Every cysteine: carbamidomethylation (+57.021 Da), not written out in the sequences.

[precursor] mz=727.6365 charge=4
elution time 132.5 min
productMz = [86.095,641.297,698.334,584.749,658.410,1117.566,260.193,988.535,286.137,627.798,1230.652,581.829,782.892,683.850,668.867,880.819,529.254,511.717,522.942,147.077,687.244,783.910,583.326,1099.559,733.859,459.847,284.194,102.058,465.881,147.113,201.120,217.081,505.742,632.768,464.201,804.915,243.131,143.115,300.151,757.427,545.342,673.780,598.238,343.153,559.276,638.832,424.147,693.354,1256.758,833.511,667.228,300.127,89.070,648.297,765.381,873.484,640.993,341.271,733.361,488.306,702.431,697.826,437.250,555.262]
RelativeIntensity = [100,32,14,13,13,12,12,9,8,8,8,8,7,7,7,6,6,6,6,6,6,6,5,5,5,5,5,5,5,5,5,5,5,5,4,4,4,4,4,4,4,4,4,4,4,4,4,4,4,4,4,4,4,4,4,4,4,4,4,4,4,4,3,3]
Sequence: ACGDTHLAVDQLILGLLEDSQIGDLLK
Confidence: 90%
Modified residues: only the fixed ones | Elemental formula: C126H211N33O43S | Calculated mass: 2906.5059 Da | Intensity explained: 54%
Ion assignments: y1 at 147.113 | y2 at 260.193 | y4 at 488.306 | y6 at 658.410 | y8^2 at 437.250 | y9 at 988.535 | y10 at 1117.566 | y11 at 1230.652 | y14^2 at 757.427 | b11^2 at 584.749 | b12^2 at 641.297 | b15^2 at 782.892 | y10-H2O at 1099.559 | b10-H2O^2 at 511.717 | int. DT at 217.081 | int. LE at 243.131 | int. LAV at 284.194 | int. AVD at 286.137 | L/I immonium at 86.095

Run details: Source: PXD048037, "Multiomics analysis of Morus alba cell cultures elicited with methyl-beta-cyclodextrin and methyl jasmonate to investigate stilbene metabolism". The specimen is from Morus alba. Sample conditions: material: suspension culture cells; extract: total protein, phenol extraction, tryptic digest; time: 24 h. Protein cleavage by trypsin. Acquisition: CID on 6550 iFunnel Q-TOF LC/MS.